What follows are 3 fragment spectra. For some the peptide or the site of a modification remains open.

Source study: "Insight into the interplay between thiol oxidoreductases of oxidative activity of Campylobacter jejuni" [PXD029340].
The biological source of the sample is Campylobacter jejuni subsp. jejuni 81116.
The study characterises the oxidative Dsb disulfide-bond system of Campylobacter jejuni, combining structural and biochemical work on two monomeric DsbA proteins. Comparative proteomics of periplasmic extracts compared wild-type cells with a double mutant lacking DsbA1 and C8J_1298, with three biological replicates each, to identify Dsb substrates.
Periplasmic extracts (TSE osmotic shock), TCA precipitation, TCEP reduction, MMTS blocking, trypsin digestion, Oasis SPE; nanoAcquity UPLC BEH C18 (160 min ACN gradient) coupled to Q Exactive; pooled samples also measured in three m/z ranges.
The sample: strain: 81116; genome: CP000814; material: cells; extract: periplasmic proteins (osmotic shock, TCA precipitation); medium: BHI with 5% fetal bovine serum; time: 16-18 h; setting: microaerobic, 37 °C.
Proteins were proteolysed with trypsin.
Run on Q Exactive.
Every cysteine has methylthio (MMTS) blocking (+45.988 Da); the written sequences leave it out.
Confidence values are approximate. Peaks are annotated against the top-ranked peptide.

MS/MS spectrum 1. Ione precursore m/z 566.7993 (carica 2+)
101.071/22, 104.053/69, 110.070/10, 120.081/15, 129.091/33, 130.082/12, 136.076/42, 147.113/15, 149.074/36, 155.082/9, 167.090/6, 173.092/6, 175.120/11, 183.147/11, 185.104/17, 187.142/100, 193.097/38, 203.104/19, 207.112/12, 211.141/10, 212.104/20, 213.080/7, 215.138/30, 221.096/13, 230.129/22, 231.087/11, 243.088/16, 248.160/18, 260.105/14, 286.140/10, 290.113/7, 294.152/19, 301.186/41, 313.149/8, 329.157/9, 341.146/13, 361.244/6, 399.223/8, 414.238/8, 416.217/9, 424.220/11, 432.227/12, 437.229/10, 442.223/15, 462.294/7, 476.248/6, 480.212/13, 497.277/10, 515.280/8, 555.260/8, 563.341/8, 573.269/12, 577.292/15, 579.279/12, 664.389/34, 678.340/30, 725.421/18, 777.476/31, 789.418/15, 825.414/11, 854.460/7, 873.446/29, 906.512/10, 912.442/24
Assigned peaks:
104.05  imm. M
147.11  y1
187.14  a2
215.14  b2
286.14  internal-VAD
294.15  y2
399.22  internal-IVAD
416.22  y4-CH4SO
480.21  y4
515.28  y5-CH4SO
579.28  y5
725.42  y7-CH4SO
789.42  y7
854.46  y8-CH4SO
ID: TIEPIVADM[Oxidation]K (99%)
Precursor mass error: -0.5 ppm; Source protein: Adenylate kinase (adk, A8FL60); Taxon: Campylobacter jejuni; Observed mass: 1131.584 Da

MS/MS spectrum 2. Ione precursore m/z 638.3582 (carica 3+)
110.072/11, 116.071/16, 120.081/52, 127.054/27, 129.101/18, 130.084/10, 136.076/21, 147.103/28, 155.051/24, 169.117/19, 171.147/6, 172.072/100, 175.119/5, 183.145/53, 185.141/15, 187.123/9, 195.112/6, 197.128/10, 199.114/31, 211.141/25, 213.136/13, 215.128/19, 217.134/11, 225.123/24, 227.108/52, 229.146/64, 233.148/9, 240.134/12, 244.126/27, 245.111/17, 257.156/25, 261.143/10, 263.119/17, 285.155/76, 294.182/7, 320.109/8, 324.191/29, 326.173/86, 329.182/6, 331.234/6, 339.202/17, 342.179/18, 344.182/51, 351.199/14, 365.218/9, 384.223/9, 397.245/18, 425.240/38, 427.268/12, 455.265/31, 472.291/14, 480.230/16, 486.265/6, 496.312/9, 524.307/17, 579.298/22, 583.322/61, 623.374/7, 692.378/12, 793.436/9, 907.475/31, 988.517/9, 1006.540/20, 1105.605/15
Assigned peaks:
129.10  y1-H2O
130.08  y1-NH3
172.07  b2
285.16  b3
320.11  internal-VCA
326.17  internal-PLD
329.18  internal-NTI
331.23  y3
384.22  b4
425.24  internal-VPLD
480.23  y4
524.31  internal-PLDVV
579.30  y5
623.37  internal-PLDVVV
692.38  y6
793.44  y7
907.48  y8
1006.54  y9
1105.61  y10
ID: GNLVPLDVVVNTIVCALK (99%)
Precursor mass error: +0.1 ppm; Source protein: Adenylate kinase (adk, A8FL60); Taxon: Campylobacter jejuni; Observed mass: 1912.053 Da

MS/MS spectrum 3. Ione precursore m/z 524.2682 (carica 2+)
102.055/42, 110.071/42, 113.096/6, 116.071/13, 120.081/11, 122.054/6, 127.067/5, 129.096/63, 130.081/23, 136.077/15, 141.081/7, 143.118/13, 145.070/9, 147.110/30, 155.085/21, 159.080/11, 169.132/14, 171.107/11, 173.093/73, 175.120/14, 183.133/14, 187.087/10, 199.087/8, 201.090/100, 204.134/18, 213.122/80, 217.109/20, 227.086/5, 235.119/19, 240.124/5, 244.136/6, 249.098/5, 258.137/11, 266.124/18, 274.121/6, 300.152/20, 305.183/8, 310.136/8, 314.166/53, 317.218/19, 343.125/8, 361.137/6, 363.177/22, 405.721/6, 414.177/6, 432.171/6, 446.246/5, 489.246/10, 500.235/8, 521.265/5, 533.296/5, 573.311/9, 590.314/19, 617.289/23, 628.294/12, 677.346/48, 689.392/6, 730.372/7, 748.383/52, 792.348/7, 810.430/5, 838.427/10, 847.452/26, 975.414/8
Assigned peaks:
102.06  imm. E
173.09  a2
204.13  y2
300.15  b3
317.22  y3
361.14  internal-SGSE
533.30  y5
590.31  y6
677.35  y7
730.37  y8-H2O
748.38  y8
847.45  y9
ID: AEVASGSELGK (65%) / AEVASGSEIGK (35%)
Observed mass: 1046.522 Da